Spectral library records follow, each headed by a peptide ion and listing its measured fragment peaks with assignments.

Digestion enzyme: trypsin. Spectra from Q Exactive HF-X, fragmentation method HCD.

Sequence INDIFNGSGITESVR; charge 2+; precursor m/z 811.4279
- m/z 120.083 intensiteit 8 = imm. F
- m/z 136.078 intensiteit 4
- m/z 175.121 intensiteit 8 = y1
- m/z 186.090 intensiteit 14
- m/z 201.126 intensiteit 7
- m/z 228.137 intensiteit 19 = b2
- m/z 230.080 intensiteit 8 = internal ND
- m/z 235.148 intensiteit 5
- m/z 245.131 intensiteit 6
- m/z 280.133 intensiteit 5
- m/z 298.107 intensiteit 6
- m/z 315.134 intensiteit 15
- m/z 326.139 intensiteit 6 = b3-NH3
- m/z 343.166 intensiteit 100 = b3
- m/z 361.224 intensiteit 9 = y3
- m/z 363.195 intensiteit 7
- m/z 393.211 intensiteit 5
- m/z 411.238 intensiteit 8
- m/z 428.261 intensiteit 13
- m/z 456.251 intensiteit 9 = b4
- m/z 490.232 intensiteit 8
- m/z 524.257 intensiteit 10
- m/z 525.260 intensiteit 23
- m/z 591.318 intensiteit 16 = y5
- m/z 679.330 intensiteit 4
- m/z 704.404 intensiteit 5 = y6
- m/z 761.426 intensiteit 17 = y7
- m/z 807.404 intensiteit 4
- m/z 848.458 intensiteit 12 = y8
- m/z 894.434 intensiteit 16
- m/z 905.480 intensiteit 33 = y9
- m/z 1002.499 intensiteit 5 = y10-NH3
- m/z 1007.523 intensiteit 8
- m/z 1019.525 intensiteit 45 = y10
- m/z 1078.564 intensiteit 6
- m/z 1149.574 intensiteit 8 = y11-NH3
- m/z 1166.595 intensiteit 67 = y11
- m/z 1193.589 intensiteit 11
- m/z 1279.676 intensiteit 8 = y12
- m/z 1394.710 intensiteit 9 = y13
Confidence: confident, 99%

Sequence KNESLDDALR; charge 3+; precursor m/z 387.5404
- m/z 107.051 intensiteit 15
- m/z 123.028 intensiteit 7
- m/z 125.024 intensiteit 5
- m/z 129.104 intensiteit 18
- m/z 130.088 intensiteit 8
- m/z 139.023 intensiteit 100
- m/z 141.019 intensiteit 76
- m/z 143.047 intensiteit 7
- m/z 147.115 intensiteit 17
- m/z 155.018 intensiteit 6
- m/z 155.084 intensiteit 10
- m/z 170.062 intensiteit 13
- m/z 175.121 intensiteit 17 = y1
- m/z 183.079 intensiteit 6
- m/z 187.090 intensiteit 7
- m/z 211.057 intensiteit 5
- m/z 218.153 intensiteit 12
- m/z 236.633 intensiteit 8
- m/z 246.159 intensiteit 10
- m/z 274.122 intensiteit 21
- m/z 288.207 intensiteit 13 = y2
- m/z 317.223 intensiteit 10
- m/z 318.225 intensiteit 10
- m/z 329.187 intensiteit 11
- m/z 347.197 intensiteit 9
- m/z 352.053 intensiteit 57
- m/z 359.245 intensiteit 20 = y3
- m/z 369.080 intensiteit 11
- m/z 370.065 intensiteit 8
- m/z 424.191 intensiteit 5
- m/z 441.215 intensiteit 10 = b4-H2O
- m/z 459.226 intensiteit 12 = b4
- m/z 460.285 intensiteit 14
- m/z 472.258 intensiteit 32
- m/z 474.273 intensiteit 20 = y4
- m/z 488.333 intensiteit 8
- m/z 571.291 intensiteit 5 = y5-H2O
- m/z 572.310 intensiteit 6 = b5
- m/z 573.375 intensiteit 6
- m/z 589.301 intensiteit 19 = y5
Confidence: confident, 99%

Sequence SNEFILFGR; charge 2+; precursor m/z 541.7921
- m/z 115.088 intensiteit 52
- m/z 120.083 intensiteit 51 = imm. F
- m/z 129.104 intensiteit 16
- m/z 130.088 intensiteit 18
- m/z 143.083 intensiteit 31
- m/z 147.115 intensiteit 38
- m/z 157.063 intensiteit 18
- m/z 175.121 intensiteit 12 = y1
- m/z 185.058 intensiteit 28 = b2-NH3
- m/z 187.147 intensiteit 81
- m/z 199.183 intensiteit 21 = internal IL-CO
- m/z 202.085 intensiteit 77 = b2
- m/z 215.141 intensiteit 28
- m/z 226.122 intensiteit 18
- m/z 227.178 intensiteit 11 = internal IL
- m/z 232.143 intensiteit 21 = y2
- m/z 244.133 intensiteit 26
- m/z 260.200 intensiteit 16
- m/z 268.169 intensiteit 10
- m/z 302.088 intensiteit 11
- m/z 311.212 intensiteit 23
- m/z 314.102 intensiteit 30 = b3-NH3
- m/z 319.115 intensiteit 30
- m/z 331.129 intensiteit 42 = b3
- m/z 339.208 intensiteit 19
- m/z 346.144 intensiteit 10
- m/z 361.249 intensiteit 20
- m/z 375.105 intensiteit 10
- m/z 379.214 intensiteit 42 = y3
- m/z 415.167 intensiteit 15
- m/z 433.176 intensiteit 29
- m/z 461.169 intensiteit 19 = b4-NH3
- m/z 476.277 intensiteit 36
- m/z 492.299 intensiteit 100 = y4
- m/z 605.386 intensiteit 96 = y5
- m/z 623.348 intensiteit 50
- m/z 694.387 intensiteit 27
- m/z 752.457 intensiteit 73 = y6
- m/z 808.432 intensiteit 25
- m/z 881.500 intensiteit 49 = y7
Confidence: confident, 99%

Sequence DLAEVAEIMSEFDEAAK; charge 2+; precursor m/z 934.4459
- m/z 129.104 intensiteit 7 = y1-H2O
- m/z 147.115 intensiteit 13 = y1
- m/z 185.131 intensiteit 6 = internal LA
- m/z 201.090 intensiteit 50 = internal AE
- m/z 201.126 intensiteit 40 = a2
- m/z 218.153 intensiteit 12 = y2
- m/z 229.121 intensiteit 73 = b2
- m/z 282.149 intensiteit 7 = b3-H2O
- m/z 289.191 intensiteit 17 = y3
- m/z 300.159 intensiteit 96 = b3
- m/z 300.920 intensiteit 7
- m/z 314.174 intensiteit 13 = internal LAE
- m/z 316.118 intensiteit 7 = internal DEA
- m/z 371.195 intensiteit 8 = internal AEVA
- m/z 401.209 intensiteit 15 = y4-NH3
- m/z 411.191 intensiteit 11 = b4-H2O
- m/z 413.245 intensiteit 8 = internal LAEV
- m/z 415.187 intensiteit 8
- m/z 418.235 intensiteit 21 = y4
- m/z 429.204 intensiteit 100 = b4
- m/z 483.253 intensiteit 7
- m/z 500.246 intensiteit 14
- m/z 510.263 intensiteit 7 = b5-H2O
- m/z 528.274 intensiteit 37 = b5
- m/z 533.263 intensiteit 16 = y5
- m/z 599.312 intensiteit 23 = b6
- m/z 629.288 intensiteit 8
- m/z 680.335 intensiteit 22 = y6
- m/z 710.344 intensiteit 6 = b7-H2O
- m/z 728.356 intensiteit 32 = b7
- m/z 809.377 intensiteit 18 = y7
- m/z 841.441 intensiteit 14 = b8
- m/z 896.411 intensiteit 65 = y8
- m/z 1027.453 intensiteit 80 = y9
- m/z 1140.539 intensiteit 44 = y10
- m/z 1269.586 intensiteit 38 = y11
- m/z 1271.573 intensiteit 7
- m/z 1340.621 intensiteit 69 = y12
- m/z 1439.691 intensiteit 20 = y13
- m/z 1569.740 intensiteit 6
Confidence: confident, 99%

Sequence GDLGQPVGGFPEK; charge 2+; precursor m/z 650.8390
- m/z 101.073 intensiteit 7 = imm. Q
- m/z 120.083 intensiteit 9 = imm. F
- m/z 129.104 intensiteit 11 = y1-H2O
- m/z 130.088 intensiteit 5 = y1-NH3
- m/z 136.078 intensiteit 15
- m/z 147.115 intensiteit 13 = y1
- m/z 157.135 intensiteit 6
- m/z 171.115 intensiteit 7 = internal LG
- m/z 175.089 intensiteit 8
- m/z 175.121 intensiteit 5
- m/z 186.091 intensiteit 6 = internal GQ
- m/z 188.141 intensiteit 6
- m/z 258.149 intensiteit 6 = a3
- m/z 286.144 intensiteit 17 = b3
- m/z 299.176 intensiteit 11 = internal LGQ
- m/z 322.109 intensiteit 5
- m/z 325.154 intensiteit 8 = b4-H2O
- m/z 343.165 intensiteit 12 = b4
- m/z 360.193 intensiteit 8
- m/z 373.213 intensiteit 38 = y3
- m/z 415.732 intensiteit 7 = y8++
- m/z 430.252 intensiteit 7
- m/z 453.213 intensiteit 6 = b5-H2O
- m/z 454.199 intensiteit 8 = b5-NH3
- m/z 458.246 intensiteit 8 = internal PVGGF
- m/z 471.223 intensiteit 10 = b5
- m/z 490.740 intensiteit 7
- m/z 552.154 intensiteit 9
- m/z 552.266 intensiteit 7
- m/z 553.156 intensiteit 9
- m/z 601.805 intensiteit 13
- m/z 615.323 intensiteit 7
- m/z 634.329 intensiteit 20 = y6
- m/z 733.396 intensiteit 6 = y7
- m/z 785.427 intensiteit 9
- m/z 830.451 intensiteit 100 = y8
- m/z 833.400 intensiteit 12
- m/z 941.495 intensiteit 5 = y9-NH3
- m/z 980.472 intensiteit 6
- m/z 1015.536 intensiteit 13 = y10
Confidence: confident, 99%

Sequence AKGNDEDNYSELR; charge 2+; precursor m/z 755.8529
- m/z 129.104 intensiteit 100
- m/z 175.121 intensiteit 12 = y1
- m/z 183.115 intensiteit 5 = b2-NH3
- m/z 185.168 intensiteit 9
- m/z 200.142 intensiteit 29 = b2
- m/z 213.162 intensiteit 6
- m/z 235.122 intensiteit 15
- m/z 240.138 intensiteit 6 = b3-NH3
- m/z 246.185 intensiteit 5
- m/z 288.207 intensiteit 24 = y2
- m/z 330.198 intensiteit 8
- m/z 406.215 intensiteit 4
- m/z 486.235 intensiteit 10 = b5
- m/z 504.286 intensiteit 12 = y4
- m/z 534.313 intensiteit 5
- m/z 608.292 intensiteit 5
- m/z 641.299 intensiteit 6
- m/z 650.308 intensiteit 8
- m/z 667.353 intensiteit 7 = y5
- m/z 699.842 intensiteit 6
- m/z 703.808 intensiteit 8
- m/z 709.335 intensiteit 8
- m/z 720.333 intensiteit 29 = y12++
- m/z 727.349 intensiteit 10
- m/z 730.309 intensiteit 6 = b7
- m/z 737.335 intensiteit 22
- m/z 746.847 intensiteit 11 = prec-H2O++
- m/z 747.345 intensiteit 20 = prec-NH3++
- m/z 781.395 intensiteit 16 = y6
- m/z 896.420 intensiteit 15 = y7
- m/z 1007.445 intensiteit 4 = y8-H2O
- m/z 1025.467 intensiteit 19 = y8
- m/z 1042.466 intensiteit 9
- m/z 1140.507 intensiteit 10 = y9
- m/z 1170.556 intensiteit 5
- m/z 1223.491 intensiteit 6 = b11
- m/z 1254.546 intensiteit 10 = y10
- m/z 1294.547 intensiteit 5 = y11-NH3
- m/z 1299.588 intensiteit 5
- m/z 1311.563 intensiteit 66 = y11
Confidence: confident, 99%